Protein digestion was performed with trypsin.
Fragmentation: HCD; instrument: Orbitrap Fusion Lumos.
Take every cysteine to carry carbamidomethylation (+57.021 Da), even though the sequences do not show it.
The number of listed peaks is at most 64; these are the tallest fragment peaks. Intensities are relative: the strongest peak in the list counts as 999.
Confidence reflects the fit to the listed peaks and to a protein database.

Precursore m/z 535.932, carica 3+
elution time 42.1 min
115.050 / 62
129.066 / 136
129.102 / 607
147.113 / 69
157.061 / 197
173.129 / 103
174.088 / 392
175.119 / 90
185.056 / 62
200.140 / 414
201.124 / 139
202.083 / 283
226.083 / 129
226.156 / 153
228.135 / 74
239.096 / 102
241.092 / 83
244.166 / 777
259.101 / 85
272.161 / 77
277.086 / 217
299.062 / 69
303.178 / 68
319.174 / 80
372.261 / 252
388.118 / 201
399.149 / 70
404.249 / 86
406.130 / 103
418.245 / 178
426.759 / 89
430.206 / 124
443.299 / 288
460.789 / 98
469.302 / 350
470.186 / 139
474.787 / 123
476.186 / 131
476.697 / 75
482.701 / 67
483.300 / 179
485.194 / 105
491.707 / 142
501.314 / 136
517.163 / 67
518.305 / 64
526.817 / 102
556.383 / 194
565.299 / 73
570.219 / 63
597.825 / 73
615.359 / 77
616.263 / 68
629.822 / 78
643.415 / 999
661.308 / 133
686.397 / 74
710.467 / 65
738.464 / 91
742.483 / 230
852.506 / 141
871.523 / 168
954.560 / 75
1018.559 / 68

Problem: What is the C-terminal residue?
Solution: K, that is, lysine.

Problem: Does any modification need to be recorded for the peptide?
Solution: Yes, the peptide is modified: oxidation on M7.

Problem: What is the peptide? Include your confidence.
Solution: NSGAEEM(ox)EVSLAKPK - 99%

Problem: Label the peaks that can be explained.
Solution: 129.066 (int. GA), 129.102 (y1-H2O), 147.113 (y1), 173.129 (int. SL-CO), 174.088 (a2), 185.056 (b2-NH3), 200.140 (int. AK), 201.124 (int. SL), 202.083 (b2), 226.156 (y2-H2O), 241.092 (b3-H2O), 244.166 (y2), 259.101 (b3), 272.161 (int. SLA), 277.086 (int. EM(ox)), 372.261 (y3), 388.118 (int. EEM(ox)-H2O), 406.130 (int. EEM(ox)), 443.299 (y4), 556.383 (y5), 565.299 (y10-H2O++), 570.219 (b6-H2O), 629.822 (y11-H2O++), 643.415 (y6), 742.483 (y7), 871.523 (y8), 954.560 (y9-CH4SO), 1018.559 (y9)